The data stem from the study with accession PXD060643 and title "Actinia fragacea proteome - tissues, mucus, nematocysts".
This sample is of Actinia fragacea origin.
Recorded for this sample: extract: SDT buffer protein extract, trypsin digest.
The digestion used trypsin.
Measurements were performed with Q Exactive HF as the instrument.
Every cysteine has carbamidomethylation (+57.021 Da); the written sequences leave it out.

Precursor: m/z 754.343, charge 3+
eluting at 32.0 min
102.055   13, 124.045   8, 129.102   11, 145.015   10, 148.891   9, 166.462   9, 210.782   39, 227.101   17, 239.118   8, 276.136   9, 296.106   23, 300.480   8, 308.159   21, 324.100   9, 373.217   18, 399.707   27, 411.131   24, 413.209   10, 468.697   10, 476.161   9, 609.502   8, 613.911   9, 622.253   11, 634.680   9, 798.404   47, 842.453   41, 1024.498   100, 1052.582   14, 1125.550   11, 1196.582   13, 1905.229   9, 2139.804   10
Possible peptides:
  CYSPAGSNVEATPEPQAEPTR, high, 90%
Chemical formula: C94H145N27O36S | Intensity explained: 53% | Bond coverage: 7 of 20 | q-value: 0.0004 | Protein match: Band 4.1-like protein 1 (LOC116288924, A0A6P8HGD4) | Neutral mass: 2260.007 Da | Order not fixed by the main ion series: C1-Y2, P4-E10, P13-E14, P15-E18, P19-R21
Fragment assignments:
ion	m/z
Imm-E	102.06
int PE	227.10
a2	296.11
b2	324.10
y3	373.22
y7 2+	399.71
b3	411.13
y7	798.40
y9	1024.50
y10	1125.55
y11	1196.58